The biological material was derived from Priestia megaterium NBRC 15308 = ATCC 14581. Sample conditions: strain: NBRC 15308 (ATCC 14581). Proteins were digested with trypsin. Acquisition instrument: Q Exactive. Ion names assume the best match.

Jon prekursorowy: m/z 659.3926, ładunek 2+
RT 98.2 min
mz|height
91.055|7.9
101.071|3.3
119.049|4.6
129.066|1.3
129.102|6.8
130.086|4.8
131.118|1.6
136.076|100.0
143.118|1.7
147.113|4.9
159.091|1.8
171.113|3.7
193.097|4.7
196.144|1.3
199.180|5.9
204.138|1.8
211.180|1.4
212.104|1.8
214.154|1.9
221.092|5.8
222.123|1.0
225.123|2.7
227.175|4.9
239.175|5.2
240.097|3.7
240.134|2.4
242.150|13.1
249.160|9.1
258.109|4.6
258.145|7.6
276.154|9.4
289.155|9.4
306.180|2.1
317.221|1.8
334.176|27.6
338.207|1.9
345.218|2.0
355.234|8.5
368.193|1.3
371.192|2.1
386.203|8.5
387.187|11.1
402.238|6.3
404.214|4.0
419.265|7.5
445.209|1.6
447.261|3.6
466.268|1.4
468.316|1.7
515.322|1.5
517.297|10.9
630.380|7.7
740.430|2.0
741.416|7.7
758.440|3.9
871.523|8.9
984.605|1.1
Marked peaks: {"147.113": "y1", "276.154": "y2", "404.214": "y3", "517.297": "y4", "630.380": "y5", "758.440": "y6", "871.523": "y7", "984.605": "y8", "171.113": "b2", "334.176": "b3", "447.261": "b4", "129.102": "y1-H2O", "130.086": "y1-NH3", "258.145": "y2-H2O", "386.203": "y3-H2O", "387.187": "y3-NH3", "740.430": "y6-H2O", "741.416": "y6-NH3", "143.118": "a2", "306.180": "a3", "419.265": "a4", "193.097": "internal GY-CO", "199.180": "internal LL-CO", "214.154": "internal LQ-CO", "221.092": "internal GY", "227.175": "internal LL", "240.097": "internal QE-H2O", "242.150": "internal LQ", "258.109": "internal QE", "355.234": "internal LLQ", "371.192": "internal LQE", "468.316": "internal LLQI", "101.071": "imm. Q", "136.076": "imm. Y"}
Assignment: LGYLLQILQEK (prob. 99%)
Molecular formula: C62H104N14O17
Organism: Priestia megaterium
Neutral mass: 1316.771 Da
Stretches of unproven order: L1-G2